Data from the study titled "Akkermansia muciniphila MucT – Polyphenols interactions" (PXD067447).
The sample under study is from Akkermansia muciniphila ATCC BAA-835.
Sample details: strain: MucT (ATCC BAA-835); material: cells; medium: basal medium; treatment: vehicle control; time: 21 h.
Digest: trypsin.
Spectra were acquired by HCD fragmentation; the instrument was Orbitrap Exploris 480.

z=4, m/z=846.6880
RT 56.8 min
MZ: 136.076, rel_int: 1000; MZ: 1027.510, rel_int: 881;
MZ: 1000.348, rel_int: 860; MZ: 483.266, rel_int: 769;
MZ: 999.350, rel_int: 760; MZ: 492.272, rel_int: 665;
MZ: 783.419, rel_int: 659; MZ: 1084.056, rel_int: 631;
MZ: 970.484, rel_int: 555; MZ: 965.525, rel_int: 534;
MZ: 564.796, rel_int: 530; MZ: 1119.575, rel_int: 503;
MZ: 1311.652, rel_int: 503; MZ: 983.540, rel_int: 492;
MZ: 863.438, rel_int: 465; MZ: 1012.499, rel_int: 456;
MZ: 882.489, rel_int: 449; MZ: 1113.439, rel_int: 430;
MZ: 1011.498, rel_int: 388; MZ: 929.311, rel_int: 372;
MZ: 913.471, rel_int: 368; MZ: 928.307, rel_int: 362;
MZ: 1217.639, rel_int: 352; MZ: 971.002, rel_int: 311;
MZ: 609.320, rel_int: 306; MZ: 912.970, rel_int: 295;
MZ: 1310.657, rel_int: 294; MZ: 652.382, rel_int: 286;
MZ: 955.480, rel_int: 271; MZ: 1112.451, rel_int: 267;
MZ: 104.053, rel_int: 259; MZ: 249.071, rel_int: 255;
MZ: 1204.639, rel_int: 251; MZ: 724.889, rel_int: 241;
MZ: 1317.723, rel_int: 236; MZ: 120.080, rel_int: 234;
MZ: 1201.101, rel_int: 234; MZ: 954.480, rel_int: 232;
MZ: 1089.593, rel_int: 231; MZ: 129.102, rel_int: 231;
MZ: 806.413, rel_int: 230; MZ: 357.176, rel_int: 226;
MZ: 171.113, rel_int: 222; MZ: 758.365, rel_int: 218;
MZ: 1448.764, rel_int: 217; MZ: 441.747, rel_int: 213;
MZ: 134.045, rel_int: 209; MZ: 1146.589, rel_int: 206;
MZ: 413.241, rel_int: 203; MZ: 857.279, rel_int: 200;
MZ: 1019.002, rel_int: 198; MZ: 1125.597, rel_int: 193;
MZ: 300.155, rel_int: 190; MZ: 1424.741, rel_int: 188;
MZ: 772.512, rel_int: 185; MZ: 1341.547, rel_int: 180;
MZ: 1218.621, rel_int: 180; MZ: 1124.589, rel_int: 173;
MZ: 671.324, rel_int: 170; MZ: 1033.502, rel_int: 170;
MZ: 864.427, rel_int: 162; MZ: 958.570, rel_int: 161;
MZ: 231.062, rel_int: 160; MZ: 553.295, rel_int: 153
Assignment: RPLSPTMVTYALNDVNYMLDMADKLTAALR
Conf.: firm, 99%
Calculated monoisotopic mass: 3382.7087 Da
Precursor error: +4.2 ppm
Matched intensity: 57%
Protein: 3'-5' exonuclease (Amuc_0573, B2UPD3)
Location: 137-166
Taxon: Akkermansia muciniphila
Measured neutral mass: 3382.723 Da
Order taken from the database: R1-T6, A22-D23, K24-R30
Marked peaks:
MZ: 136.076, rel_int: 1000, ion: imm(Y); MZ: 1027.510, rel_int: 881, ion: y18++;
MZ: 1000.348, rel_int: 860, ion: ?; MZ: 483.266, rel_int: 769, ion: b9-H2O++;
MZ: 999.350, rel_int: 760, ion: ?; MZ: 492.272, rel_int: 665, ion: b9++;
MZ: 783.419, rel_int: 659, ion: b7+; MZ: 1084.056, rel_int: 631, ion: y19++;
MZ: 970.484, rel_int: 555, ion: y17++; MZ: 965.525, rel_int: 534, ion: b9-H2O+;
MZ: 564.796, rel_int: 530, ion: b10-H2O++; MZ: 1119.575, rel_int: 503, ion: y20++;
MZ: 1311.652, rel_int: 503, ion: ?; MZ: 983.540, rel_int: 492, ion: b9+;
MZ: 863.438, rel_int: 465, ion: y15++; MZ: 1012.499, rel_int: 456, ion: ?;
MZ: 882.489, rel_int: 449, ion: b8+; MZ: 1113.439, rel_int: 430, ion: ?;
MZ: 1011.498, rel_int: 388, ion: ?; MZ: 929.311, rel_int: 372, ion: ?;
MZ: 913.471, rel_int: 368, ion: y16++ isotope; MZ: 928.307, rel_int: 362, ion: ?;
MZ: 1217.639, rel_int: 352, ion: b11+; MZ: 971.002, rel_int: 311, ion: ?;
MZ: 609.320, rel_int: 306, ion: b11++; MZ: 912.970, rel_int: 295, ion: y16++;
MZ: 1310.657, rel_int: 294, ion: ?; MZ: 652.382, rel_int: 286, ion: b6+;
MZ: 955.480, rel_int: 271, ion: ?; MZ: 1112.451, rel_int: 267, ion: ?;
MZ: 104.053, rel_int: 259, ion: imm(M); MZ: 249.071, rel_int: 255, ion: ?;
MZ: 1204.639, rel_int: 251, ion: y11+; MZ: 724.889, rel_int: 241, ion: y13++;
MZ: 1317.723, rel_int: 236, ion: y12+; MZ: 120.080, rel_int: 234, ion: ?;
MZ: 1201.101, rel_int: 234, ion: y21++; MZ: 954.480, rel_int: 232, ion: ?;
MZ: 1089.593, rel_int: 231, ion: y10+; MZ: 129.102, rel_int: 231, ion: ?;
MZ: 806.413, rel_int: 230, ion: y14++; MZ: 357.176, rel_int: 226, ion: ?;
MZ: 171.113, rel_int: 222, ion: ?; MZ: 758.365, rel_int: 218, ion: ?;
MZ: 1448.764, rel_int: 217, ion: y13+; MZ: 441.747, rel_int: 213, ion: b8++;
MZ: 134.045, rel_int: 209, ion: ?; MZ: 1146.589, rel_int: 206, ion: b10+;
MZ: 413.241, rel_int: 203, ion: ?; MZ: 857.279, rel_int: 200, ion: ?;
MZ: 1019.002, rel_int: 198, ion: y18-NH3++; MZ: 1125.597, rel_int: 193, ion: ?;
MZ: 300.155, rel_int: 190, ion: ?; MZ: 1424.741, rel_int: 188, ion: ?;
MZ: 772.512, rel_int: 185, ion: y7+; MZ: 1341.547, rel_int: 180, ion: ?;
MZ: 1218.621, rel_int: 180, ion: ?; MZ: 1124.589, rel_int: 173, ion: ?;
MZ: 671.324, rel_int: 170, ion: ?; MZ: 1033.502, rel_int: 170, ion: ?;
MZ: 864.427, rel_int: 162, ion: ?; MZ: 958.570, rel_int: 161, ion: y9+;
MZ: 231.062, rel_int: 160, ion: ?; MZ: 553.295, rel_int: 153, ion: ?